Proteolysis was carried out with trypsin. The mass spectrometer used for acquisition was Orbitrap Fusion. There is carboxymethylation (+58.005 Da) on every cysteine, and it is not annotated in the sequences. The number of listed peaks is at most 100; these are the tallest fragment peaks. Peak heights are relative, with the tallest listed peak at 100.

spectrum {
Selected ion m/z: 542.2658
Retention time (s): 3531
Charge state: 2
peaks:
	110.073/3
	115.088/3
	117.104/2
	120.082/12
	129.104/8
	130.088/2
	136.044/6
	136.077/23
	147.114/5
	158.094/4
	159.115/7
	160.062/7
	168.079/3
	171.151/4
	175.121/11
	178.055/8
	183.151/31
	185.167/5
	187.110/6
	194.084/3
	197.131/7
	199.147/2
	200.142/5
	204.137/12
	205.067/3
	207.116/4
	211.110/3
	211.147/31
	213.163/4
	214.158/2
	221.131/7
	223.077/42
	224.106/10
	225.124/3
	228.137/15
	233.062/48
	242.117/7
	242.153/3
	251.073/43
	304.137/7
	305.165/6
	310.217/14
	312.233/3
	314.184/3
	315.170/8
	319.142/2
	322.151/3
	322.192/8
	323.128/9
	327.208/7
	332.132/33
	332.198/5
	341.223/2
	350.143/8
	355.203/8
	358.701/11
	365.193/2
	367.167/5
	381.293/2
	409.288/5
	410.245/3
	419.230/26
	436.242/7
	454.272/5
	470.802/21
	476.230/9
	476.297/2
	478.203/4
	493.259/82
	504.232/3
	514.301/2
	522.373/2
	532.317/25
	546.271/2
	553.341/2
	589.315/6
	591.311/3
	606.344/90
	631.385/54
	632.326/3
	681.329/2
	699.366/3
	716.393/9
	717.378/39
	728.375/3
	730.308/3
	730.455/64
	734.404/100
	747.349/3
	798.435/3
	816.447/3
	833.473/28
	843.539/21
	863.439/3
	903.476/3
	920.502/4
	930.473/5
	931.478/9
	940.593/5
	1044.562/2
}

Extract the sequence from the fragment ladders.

The uncharged mass of the precursor at m/z 542.2658 (2+) is 1082.517 Da.

From a start of water plus a proton (19.018), the y ions read from the C-terminal end:
y1 175.121: +156.103 = R
y2 322.192: +147.071 = F
y4 493.259: +171.067 = maybe G + N; order not shown
y5 606.344: +113.085 = L/I
y6 734.404: +128.060 = Q
y7 833.473: +99.069 = V
y8 920.502: +87.029 = S
Intact peptide (MH+) less the final y ion: 163.02 = M(+31.99)

b-ion ladder, read starting at the N-terminus, from a single proton (1.007):
b 251.073: +250.066 = a gap that this step does not resolve
b 350.143: +99.070 = V
b 478.203: +128.060 = Q

The steps fix M(diox)SVQL[171.067 Da]FR, where a mass stands for residues that they leave open. Leu and Ile weigh the same, so both are written L.

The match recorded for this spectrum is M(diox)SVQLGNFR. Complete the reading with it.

171.067 Da is GN, whose residues add up to 171.064.
Whole peptide: calculated 1082.518 Da, measured 1082.517.

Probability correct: 90%
Fragment ions: 734.404 -> y6, 606.344 -> y5, 493.259 -> y4, 233.062 -> b2-H2O, 251.073 -> b2, 223.077 -> a2, 717.378 -> y6-NH3, 332.132 -> b3-H2O, 833.473 -> y7, 228.137 -> int(VQ), 120.082 -> imm(F), 175.121 -> y1, 476.230 -> y4-NH3, 315.170 -> int(SVQ), 322.192 -> y2, 350.143 -> b3, 159.115 -> int(SV-CO), 589.315 -> y5-NH3, 136.044 -> a1, 305.165 -> y2-NH3, 187.110 -> int(SV), 200.142 -> int(VQ-CO), 478.203 -> b4, 158.094 -> y1-NH3, 920.502 -> y8, 816.447 -> y7-NH3, 322.151 -> a3, 242.153 -> int(QL), 903.476 -> y8-NH3, 214.158 -> int(QL-CO), 341.223 -> int(VQL), 319.142 -> int(GNF)